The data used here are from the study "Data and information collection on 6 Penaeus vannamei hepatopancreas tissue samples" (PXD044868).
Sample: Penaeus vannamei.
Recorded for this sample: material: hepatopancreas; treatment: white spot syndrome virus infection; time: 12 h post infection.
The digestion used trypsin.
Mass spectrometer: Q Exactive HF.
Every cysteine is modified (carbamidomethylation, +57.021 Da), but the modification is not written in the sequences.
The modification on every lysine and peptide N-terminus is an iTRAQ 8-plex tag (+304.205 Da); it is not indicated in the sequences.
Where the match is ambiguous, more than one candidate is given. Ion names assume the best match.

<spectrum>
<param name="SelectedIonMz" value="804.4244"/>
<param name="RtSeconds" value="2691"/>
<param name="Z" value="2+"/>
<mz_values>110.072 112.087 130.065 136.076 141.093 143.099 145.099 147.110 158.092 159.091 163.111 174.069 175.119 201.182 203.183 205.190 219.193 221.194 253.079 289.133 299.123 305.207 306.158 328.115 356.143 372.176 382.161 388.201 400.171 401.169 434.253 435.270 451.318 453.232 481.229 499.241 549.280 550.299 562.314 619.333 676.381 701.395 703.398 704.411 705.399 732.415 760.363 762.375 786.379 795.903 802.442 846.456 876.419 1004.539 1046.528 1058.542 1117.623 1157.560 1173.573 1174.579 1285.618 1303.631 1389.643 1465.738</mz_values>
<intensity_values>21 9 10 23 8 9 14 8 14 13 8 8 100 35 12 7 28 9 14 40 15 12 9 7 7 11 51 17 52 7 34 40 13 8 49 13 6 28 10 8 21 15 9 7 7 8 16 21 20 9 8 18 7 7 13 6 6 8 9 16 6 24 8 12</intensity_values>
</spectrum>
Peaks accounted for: 175.12 y1; 435.27 y3; 434.25 b1; 550.30 y4; 762.38 y6; 846.46 b5; 1174.58 y10; 158.09 y1-17; 1046.53 y9; 562.31 b2; 112.09 immonium R-17; 1173.57 b8; 795.90 precursor-17(2+); 619.33 b3; 732.42 b4; 1157.56 y10-17; 876.42 y7; 328.12 int(PDD); 1058.54 b7
Interpretation: EQGLNPDDFLR
Conf.: 0.99
Mods: only the fixed ones
Formula: C63[13C]7H110N19[15N]O23
Intensity explained: 34%
Bonds covered: 8 of 10
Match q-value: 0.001
Source protein: MOFRL domain-containing protein (C7M84_004509, A0A423TK88)
Organism: Penaeus vannamei
Stretches of unproven order: P6-D7, F9-L10